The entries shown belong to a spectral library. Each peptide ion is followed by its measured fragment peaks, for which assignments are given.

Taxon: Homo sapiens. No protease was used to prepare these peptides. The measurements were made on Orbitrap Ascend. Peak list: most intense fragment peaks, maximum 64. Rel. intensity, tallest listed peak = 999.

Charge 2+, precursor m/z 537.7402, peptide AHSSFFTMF
• 110.071,50 immonium H
• 120.081,787 immonium F
• 132.102,61
• 133.086,74
• 136.076,123
• 149.045,179
• 166.086,580 y1
• 183.113,111
• 184.073,170
• 192.077,67
• 201.124,127
• 205.101,122
• 209.103,162 b2
• 211.108,51
• 215.139,60
• 221.084,67
• 223.064,61
• 229.119,87
• 233.150,110
• 263.140,78
• 283.048,361
• 284.161,62
• 296.136,85 b3
• 297.127,244 y2
• 300.062,146
• 301.060,81
• 342.019,58
• 375.683,59
• 408.196,60
• 415.038,106
• 485.215,55
• 504.109,76
• 505.107,168
• 512.226,126 b5-H2O
• 527.283,74
• 530.236,228 b5
• 561.095,666
• 563.095,460
• 564.354,57
• 597.117,241
• 613.272,56
• 626.349,99
• 631.285,77
• 649.307,66 a6
• 659.295,91 b6-H2O
• 677.304,169 b6
• 681.397,62
• 685.026,80
• 734.326,72
• 734.459,137
• 742.329,60
• 750.357,83 a7
• 760.342,999 b7-H2O
• 778.352,698 b7
• 807.470,58
• 831.069,172
• 833.063,256
• 833.120,53
• 847.542,97
• 859.402,74
• 891.383,238 b8-H2O
• 909.394,254 b8
• 914.381,107
• 986.423,160
ID confidence: confident

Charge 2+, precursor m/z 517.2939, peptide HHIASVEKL
• 110.071,174 immonium H
• 120.081,166
• 129.102,328
• 136.076,39
• 165.055,33
• 166.087,106
• 175.119,38
• 182.081,40
• 183.113,39
• 201.124,47
• 240.134,144
• 244.093,49
• 247.130,29 a2
• 249.098,32
• 258.099,109
• 260.197,141 y2
• 267.109,38
• 275.125,229 b2
• 281.113,93
• 293.113,28
• 370.199,74 b3-H2O
• 383.169,36
• 388.210,51 b3
• 411.163,69
• 459.247,37 b4
• 460.289,116
• 467.190,36
• 483.245,33
• 533.306,33
• 536.212,45
• 554.221,52
• 589.800,30
• 607.248,74
• 610.316,32
• 618.306,33
• 623.352,317
• 625.258,82
• 627.336,86 b6-H2O
• 637.330,64
• 645.349,63 b6
• 646.379,80 y6
• 661.827,122
• 663.297,57
• 746.396,30 a7
• 753.317,73
• 759.462,164 y7
• 760.397,341
• 774.391,410 b7
• 791.396,73
• 806.402,60
• 831.451,110
• 846.450,33
• 851.325,31
• 853.406,49
• 868.343,91
• 896.523,389 y8
• 902.490,54 b8
• 918.480,89
• 920.495,143
• 998.554,31
• 1015.474,77
• 1015.579,101
• 1033.503,674
• 1033.582,999 precursor
ID confidence: confident

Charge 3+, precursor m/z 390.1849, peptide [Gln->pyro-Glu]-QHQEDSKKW
• 110.071,353 immonium H
• 120.081,83
• 129.102,373
• 135.035,62
• 141.102,135
• 149.045,49
• 159.092,549 immonium W
• 169.098,75
• 175.119,82
• 176.082,96
• 182.129,92
• 187.108,88
• 188.071,296
• 201.124,71
• 221.103,366 a2
• 223.064,107
• 235.083,82
• 240.135,57
• 249.098,507 b2
• 265.660,52 y4-H2O 2+
• 266.150,62 y4-NH3 2+
• 301.180,148
• 312.053,61
• 322.812,54
• 331.665,116
• 333.193,99 y2
• 345.662,69
• 349.162,50 a3
• 350.110,77
• 353.678,52
• 354.180,358
• 354.667,109
• 355.070,124
• 355.124,78
• 357.068,235
• 362.241,113
• 367.140,52
• 377.158,233 b3
• 431.262,67
• 447.120,155
• 451.722,54 y7-H2O 2+
• 454.215,109
• 461.288,50 y3
• 467.222,76
• 491.734,159
• 506.200,147 b4
• 538.258,66
• 539.264,191
• 548.319,999 y4
• 563.096,134
• 591.283,242
• 604.203,64 b5-NH3
• 609.299,158
• 610.300,439
• 621.227,311 b5
• 707.353,70
• 709.330,53
• 761.352,215
• 779.362,613
• 845.424,111
• 903.424,205 y7-NH3
• 958.507,218
• 1151.994,51
• 1167.630,148
ID confidence: confident

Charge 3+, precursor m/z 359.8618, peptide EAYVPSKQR
• 119.049,14
• 127.087,10
• 129.102,31
• 136.076,270 immonium Y
• 155.082,74
• 157.097,21 internal PS-CO
• 173.092,13 a2
• 175.119,34 y1
• 183.077,16 b2-H2O
• 185.092,10 internal PS
• 187.108,57
• 207.113,28
• 235.144,142 internal YV-CO
• 263.139,11 internal YV
• 299.178,18 y5-H2O 2+
• 303.178,26 y2
• 328.152,11
• 342.019,28
• 391.194,23
• 431.273,76 y3
• 460.203,11
• 500.295,14 y4-H2O
• 501.278,13 y4-NH3
• 518.305,300 y4
• 528.290,17
• 595.273,18
• 598.332,18 y5-NH3
• 615.358,999 y5
• 618.358,13
• 623.267,22
• 705.390,29
• 714.425,98 y6
• 762.410,26
• 845.450,12
• 863.459,46
ID confidence: confident